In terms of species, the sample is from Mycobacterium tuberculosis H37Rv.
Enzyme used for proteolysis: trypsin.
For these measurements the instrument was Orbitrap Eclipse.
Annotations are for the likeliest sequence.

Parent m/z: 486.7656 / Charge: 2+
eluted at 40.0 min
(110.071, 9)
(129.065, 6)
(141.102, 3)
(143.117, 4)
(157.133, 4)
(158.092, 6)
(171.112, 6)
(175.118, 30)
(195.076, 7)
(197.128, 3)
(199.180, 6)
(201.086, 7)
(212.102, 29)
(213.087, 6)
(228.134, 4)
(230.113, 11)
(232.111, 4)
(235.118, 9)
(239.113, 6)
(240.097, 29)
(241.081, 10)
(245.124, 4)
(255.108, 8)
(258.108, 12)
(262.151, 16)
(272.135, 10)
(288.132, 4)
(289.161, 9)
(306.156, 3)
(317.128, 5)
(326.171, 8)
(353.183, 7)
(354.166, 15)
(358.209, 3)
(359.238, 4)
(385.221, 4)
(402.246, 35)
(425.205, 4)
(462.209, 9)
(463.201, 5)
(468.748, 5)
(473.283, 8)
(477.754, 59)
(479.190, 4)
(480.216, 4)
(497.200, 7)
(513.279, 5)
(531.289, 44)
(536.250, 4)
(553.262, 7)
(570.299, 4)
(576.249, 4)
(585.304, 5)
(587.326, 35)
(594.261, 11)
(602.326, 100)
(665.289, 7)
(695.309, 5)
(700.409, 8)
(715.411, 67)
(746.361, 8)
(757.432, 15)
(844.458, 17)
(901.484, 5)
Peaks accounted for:
m/z 175.12: y1
m/z 359.24: y3
m/z 473.28: y4
m/z 587.33: y5
m/z 700.41: y6
m/z 757.43: y7
m/z 844.46: y8
m/z 901.48: y9
m/z 129.07: b2
m/z 158.09: y1-NH3
m/z 570.30: y5-NH3
m/z 255.11: b4-H2O
m/z 477.75: precursor-H2O++
Assignment: AGSGINNALR (very strong, 99%)
Modifications: none; Calculated mass: 971.5148 Da; Precursor mass error: +1.9 ppm; Explained intensity: 25%; Cleavages seen: 8 of 9; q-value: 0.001; Observed mass: 971.517 Da; Peptide ends: one end was not made by the enzyme; Stretches of unproven order: A8-L9